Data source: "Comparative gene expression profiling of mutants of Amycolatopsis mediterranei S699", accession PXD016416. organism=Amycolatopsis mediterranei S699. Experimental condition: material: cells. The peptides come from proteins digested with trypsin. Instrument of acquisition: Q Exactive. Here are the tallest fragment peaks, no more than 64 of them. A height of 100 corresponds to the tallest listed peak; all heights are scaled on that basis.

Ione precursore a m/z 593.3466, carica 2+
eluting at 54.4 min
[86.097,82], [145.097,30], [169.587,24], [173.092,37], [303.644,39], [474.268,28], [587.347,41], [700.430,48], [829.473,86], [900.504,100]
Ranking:
#1 TALAELLGELR (99%)
Modifications: none
Formula: C52H92N14O17
Explained intensity: 88%
Bonds covered: 6 of 10
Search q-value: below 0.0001
Protein match: Dihydroorotate dehydrogenase (quinone) (pyrD, A0A9R0P247)
Location: 192-202
Taxon: Amycolatopsis mediterranei
Fragment matches:
86.097 imm. L/I
145.097 a2
173.092 b2
474.268 y4
587.347 y5
700.430 y6
829.473 y7
900.504 y8